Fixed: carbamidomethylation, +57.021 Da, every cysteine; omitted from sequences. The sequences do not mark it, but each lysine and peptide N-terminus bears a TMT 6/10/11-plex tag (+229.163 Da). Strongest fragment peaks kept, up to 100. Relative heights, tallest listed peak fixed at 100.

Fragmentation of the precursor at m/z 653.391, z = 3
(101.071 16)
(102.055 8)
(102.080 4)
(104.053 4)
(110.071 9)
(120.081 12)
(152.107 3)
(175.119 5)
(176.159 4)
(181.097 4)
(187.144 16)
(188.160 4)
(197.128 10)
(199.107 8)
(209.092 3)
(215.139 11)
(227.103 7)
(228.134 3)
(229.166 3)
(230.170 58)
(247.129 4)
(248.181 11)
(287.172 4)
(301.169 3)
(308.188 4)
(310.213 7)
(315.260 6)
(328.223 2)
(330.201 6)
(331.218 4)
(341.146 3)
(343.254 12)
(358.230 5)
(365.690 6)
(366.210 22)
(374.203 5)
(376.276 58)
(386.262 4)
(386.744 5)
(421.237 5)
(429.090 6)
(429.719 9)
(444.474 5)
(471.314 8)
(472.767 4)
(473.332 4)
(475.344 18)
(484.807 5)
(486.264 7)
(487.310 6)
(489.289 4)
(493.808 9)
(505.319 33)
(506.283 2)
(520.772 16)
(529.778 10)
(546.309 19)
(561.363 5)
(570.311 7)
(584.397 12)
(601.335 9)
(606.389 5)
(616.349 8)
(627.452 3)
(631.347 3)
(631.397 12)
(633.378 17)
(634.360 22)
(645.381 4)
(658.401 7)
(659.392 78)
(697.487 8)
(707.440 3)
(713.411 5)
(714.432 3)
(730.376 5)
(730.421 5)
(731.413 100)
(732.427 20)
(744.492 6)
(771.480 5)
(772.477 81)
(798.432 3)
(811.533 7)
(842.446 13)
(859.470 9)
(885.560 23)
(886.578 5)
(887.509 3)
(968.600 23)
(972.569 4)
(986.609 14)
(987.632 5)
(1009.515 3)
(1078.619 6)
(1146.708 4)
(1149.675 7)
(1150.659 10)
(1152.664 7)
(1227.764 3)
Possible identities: {"TGTGLLLTLQPEEK": "confident, 99%"}
Modified residues: only the fixed ones; Backbone bonds with an ion: 12 of 13; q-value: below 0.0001; Protein's organism: Rattus norvegicus; Residues whose order the peaks leave open: G2-T3
Assigned peaks: 101.07 Q immonium, 102.06 E immonium, 187.14 int(LT-CO), 197.13 int(LT-H2O), 199.11 int(PE-CO), 209.09 int(PE-H2O), 215.14 int(LT), 227.10 int(PE), 230.17 intact tag, 310.21 int(LLT-H2O), 328.22 int(LLT), 331.22 b(1), 366.21 y(4) 2+, 376.28 y(1), 421.24 y(5)-H2O 2+, 487.31 y(2)-H2O, 489.29 b(3), 505.32 y(2), 546.31 b(4), 616.35 y(3)-H2O, 631.40 a(5), 634.36 y(3), 659.39 b(5), 731.41 y(4), 772.48 b(6), 842.45 y(5)-NH3, 859.47 y(5), 885.56 b(7), 968.60 b(8)-H2O, 986.61 b(8)

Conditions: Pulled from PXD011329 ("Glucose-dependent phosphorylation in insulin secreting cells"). This one is from Rattus norvegicus. Recorded for this sample: strain: INS-1E; material: cell lysate; medium: Krebs-Ringer bicarbonate HEPES buffer; multiplexed conditions: high glucose 16.7 mM and low glucose 2.5 mM at 5, 30 and 60 min. Enzyme: trypsin. These spectra were measured on LTQ Orbitrap Elite.